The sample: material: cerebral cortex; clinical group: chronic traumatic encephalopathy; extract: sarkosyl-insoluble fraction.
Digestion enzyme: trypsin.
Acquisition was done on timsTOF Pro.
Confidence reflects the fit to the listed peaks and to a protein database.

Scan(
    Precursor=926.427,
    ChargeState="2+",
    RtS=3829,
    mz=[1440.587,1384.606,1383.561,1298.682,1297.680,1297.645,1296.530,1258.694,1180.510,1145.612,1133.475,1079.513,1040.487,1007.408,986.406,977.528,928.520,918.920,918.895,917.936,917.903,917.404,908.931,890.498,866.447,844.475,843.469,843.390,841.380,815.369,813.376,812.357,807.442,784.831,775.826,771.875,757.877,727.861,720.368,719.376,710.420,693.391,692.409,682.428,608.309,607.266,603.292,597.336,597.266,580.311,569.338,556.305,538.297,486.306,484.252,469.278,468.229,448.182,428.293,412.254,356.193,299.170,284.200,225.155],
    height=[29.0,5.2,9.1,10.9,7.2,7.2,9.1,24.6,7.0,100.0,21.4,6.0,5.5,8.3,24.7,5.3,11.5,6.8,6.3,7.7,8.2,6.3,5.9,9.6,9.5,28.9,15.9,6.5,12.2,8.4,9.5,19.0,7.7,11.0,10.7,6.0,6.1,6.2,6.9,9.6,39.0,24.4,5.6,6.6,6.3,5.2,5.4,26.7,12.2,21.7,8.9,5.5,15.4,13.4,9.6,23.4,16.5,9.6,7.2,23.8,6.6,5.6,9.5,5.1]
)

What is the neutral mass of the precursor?
Neutral mass: 1850.839 Da; formula: (m/z − 1.00728) × 2.

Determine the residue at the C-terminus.
K, that is, lysine.

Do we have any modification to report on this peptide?
Yes, namely propionamide on C9 and propionamide on C13.

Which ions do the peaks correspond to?
b3 at 284.200, int. GIQ at 299.170, int. GIQG at 356.193, b4 at 412.254, y3 at 468.229, b5 at 469.278, b6-H2O at 538.297, b6 at 556.305, y4 at 597.266, b7 at 719.376, y12-H2O^2 at 775.826, y12^2 at 784.831, y6 at 812.357, y13^2 at 841.380, b8 at 866.447, precursor-H2O^2 at 917.404, precursor-NH3^2 at 917.903, y7 at 986.406, b9 at 1040.487, y8 at 1133.475, y9 at 1296.530, y10 at 1383.561, b12 at 1384.606, y11 at 1440.587

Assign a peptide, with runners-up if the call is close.
LGIQGSYFC(pam)SQEC(pam)FK - very high

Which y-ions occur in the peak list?
y3, y4, y6, y7, y8, y9, y10, y11, y12 and y13.

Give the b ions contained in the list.
b3, b4, b5, b6, b7, b8, b9 and b12.

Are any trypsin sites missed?
Count: 0.